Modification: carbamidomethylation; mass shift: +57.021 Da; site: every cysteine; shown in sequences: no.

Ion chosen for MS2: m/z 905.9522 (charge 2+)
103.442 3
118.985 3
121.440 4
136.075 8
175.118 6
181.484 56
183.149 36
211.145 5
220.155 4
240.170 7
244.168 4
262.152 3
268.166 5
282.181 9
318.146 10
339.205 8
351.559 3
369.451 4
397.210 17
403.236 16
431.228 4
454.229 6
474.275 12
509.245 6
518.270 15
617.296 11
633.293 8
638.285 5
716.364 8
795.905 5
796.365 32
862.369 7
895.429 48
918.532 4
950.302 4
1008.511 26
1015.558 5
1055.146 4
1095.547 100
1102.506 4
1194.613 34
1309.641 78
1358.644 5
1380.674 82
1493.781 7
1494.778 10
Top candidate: YGPIADVSIVYDQQSR [high, 99%]
Modifications: none
Formula: C80H123N21O27
Matched intensity: 81%
Backbone bonds with an ion: 13 of 15
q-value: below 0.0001
Protein: Transformer-2 protein homolog beta (TRA2B, P62995)
Residues: 141-156
Observed mass: 1809.890 Da
Stretches of unproven order: Y1-G2
Annotation:
immonium Y: 136.075
y1: 175.118
int(PI-CO): 183.149
int(PI): 211.145
y2: 262.152
int(GPI): 268.166
int(PIA): 282.181
b3: 318.146
int(GPIA): 339.205
int(PIAD): 397.210
a4: 403.236
b4: 431.228
y4: 518.270
b6: 617.296
y5: 633.293
b7: 716.364
y14++: 795.905
y6: 796.365
y7: 895.429
y8: 1008.511
b10: 1015.558
y9: 1095.547
y10: 1194.613
y11: 1309.641
y12: 1380.674
y13: 1493.781
y13 isotope: 1494.778

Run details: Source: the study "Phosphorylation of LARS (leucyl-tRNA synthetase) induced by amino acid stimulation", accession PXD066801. The sample material stems from Homo sapiens. The study asks which post-translational modifications leucyl-tRNA synthetase (LARS) acquires when cells are stimulated with amino acids, linked to its lysosomal, mTORC1-activating role. FLAG-tagged LARS expressed in HEK293T cells was affinity-purified after 24 h amino acid starvation or after 1 h amino acid restimulation, and the LARS gel band was analysed for phosphorylation. Digestion was done with trypsin. The experiment used Orbitrap Eclipse as its mass spectrometer.